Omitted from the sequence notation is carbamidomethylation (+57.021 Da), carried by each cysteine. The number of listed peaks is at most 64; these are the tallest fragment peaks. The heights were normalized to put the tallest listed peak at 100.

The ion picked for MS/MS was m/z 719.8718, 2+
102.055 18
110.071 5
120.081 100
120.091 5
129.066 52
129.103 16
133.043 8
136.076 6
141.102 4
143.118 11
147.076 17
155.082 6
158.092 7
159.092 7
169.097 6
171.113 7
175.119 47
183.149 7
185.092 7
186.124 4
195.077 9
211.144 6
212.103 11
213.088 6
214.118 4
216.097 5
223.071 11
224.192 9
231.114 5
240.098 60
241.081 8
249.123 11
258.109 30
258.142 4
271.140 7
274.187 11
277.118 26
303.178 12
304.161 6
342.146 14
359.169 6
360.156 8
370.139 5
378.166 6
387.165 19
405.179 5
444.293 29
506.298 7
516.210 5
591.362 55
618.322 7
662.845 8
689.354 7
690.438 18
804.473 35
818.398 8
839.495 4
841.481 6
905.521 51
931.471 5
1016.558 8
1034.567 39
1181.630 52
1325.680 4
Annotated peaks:
- y1, 175.119
- y2, 274.187
- y4, 444.293
- y5, 591.362
- y7, 804.473
- y8, 905.521
- y9, 1034.567
- y10, 1181.630
- b2, 258.109
- b3, 405.179
- y1-NH3, 158.092
- y9-H2O, 1016.558
- b2-H2O, 240.098
- b2-NH3, 241.081
- b3-H2O, 387.165
- b4-H2O, 516.210
- a1, 102.055
- int. GL-CO, 143.118
- int. GL, 171.113
- int. NV-CO, 186.124
- int. NV, 214.118
- int. TN, 216.097
- int. FE-CO, 249.123
- int. FE, 277.118
- int. FET-H2O, 360.156
- int. FET, 378.166
- immonium F, 120.081
Candidate sequences:
* EQFETNVFGLVR: firm, 99%
Modified residues: none
Elemental formula: C65H99N17O20
Backbone bonds with an ion: 8 of 11

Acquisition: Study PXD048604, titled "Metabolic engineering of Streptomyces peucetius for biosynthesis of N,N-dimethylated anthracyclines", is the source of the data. Organism of origin: Streptomyces peucetius subsp. caesius. Enzyme used for proteolysis: trypsin. MS instrument: Q Exactive HF | fragmentation: HCD.